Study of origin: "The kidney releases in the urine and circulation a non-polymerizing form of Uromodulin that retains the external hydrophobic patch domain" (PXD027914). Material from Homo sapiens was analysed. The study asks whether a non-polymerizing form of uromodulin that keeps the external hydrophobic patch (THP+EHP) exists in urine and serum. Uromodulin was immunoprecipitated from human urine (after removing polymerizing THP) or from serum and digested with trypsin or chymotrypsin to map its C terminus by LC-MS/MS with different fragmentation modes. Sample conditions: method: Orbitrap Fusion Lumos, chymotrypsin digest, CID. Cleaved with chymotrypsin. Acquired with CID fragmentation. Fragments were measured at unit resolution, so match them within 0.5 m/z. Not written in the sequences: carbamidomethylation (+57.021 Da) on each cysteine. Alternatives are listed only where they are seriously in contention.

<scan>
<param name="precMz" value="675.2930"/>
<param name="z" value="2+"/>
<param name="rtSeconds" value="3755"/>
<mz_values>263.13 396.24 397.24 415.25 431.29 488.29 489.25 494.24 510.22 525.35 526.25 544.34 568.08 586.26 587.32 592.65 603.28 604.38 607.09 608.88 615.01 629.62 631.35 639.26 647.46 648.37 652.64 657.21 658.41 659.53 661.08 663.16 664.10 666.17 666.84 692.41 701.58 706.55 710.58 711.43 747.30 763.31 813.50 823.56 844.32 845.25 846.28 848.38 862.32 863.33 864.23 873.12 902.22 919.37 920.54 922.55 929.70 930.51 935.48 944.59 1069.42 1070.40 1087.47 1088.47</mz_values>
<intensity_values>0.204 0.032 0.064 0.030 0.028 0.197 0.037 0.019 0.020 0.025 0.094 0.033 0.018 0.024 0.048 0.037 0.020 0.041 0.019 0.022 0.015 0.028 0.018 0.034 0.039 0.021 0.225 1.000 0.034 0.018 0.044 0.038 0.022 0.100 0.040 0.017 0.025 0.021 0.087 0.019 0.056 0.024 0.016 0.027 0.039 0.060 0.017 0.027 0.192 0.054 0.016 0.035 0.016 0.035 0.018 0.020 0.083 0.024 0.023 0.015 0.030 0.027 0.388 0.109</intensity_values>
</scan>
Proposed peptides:
* AGN(+0.98)GNSTCVGPAPF (very likely)
* AGNGN(+0.98)STCVGPAPF (long shot)
The peaks do not settle the modification site.
Theoretical neutral mass: 1348.5718 Da; Error: -0.2 ppm; Share of listed intensity explained: 41%; Cleavages seen: 7 of 13; From protein: Pro-epidermal growth factor (EGF, P01133); Position in protein: 34-47; Organism: Homo sapiens; Neutral mass: 1348.571 Da; Order not fixed by the main ion series: A1-N5, P11-A12, P13-F14
What each peak is for the first candidate: 1087.47 [b12+], 263.13 [y2+], 488.29 [y5+], 862.32 [b9+], 666.17 [prec-H2O++], 397.24 [b5-H2O+], 845.25 [b9-NH3+], 747.30 [y7+], 863.33 [b9+ isotope], 587.32 [y6+], 844.32 [b9-H2O+], 489.25 [y5+ isotope], 919.37 [b10+], 1069.42 [b12-H2O+], 415.25 [b5+], 431.29 [y4+], 848.38 [y8+], 763.31 [b8+], 586.26 [b7-NH3+], 935.48 [y9+], 603.28 [b7+], 920.54 [b10+ isotope], 846.28 [b9-NH3+ isotope]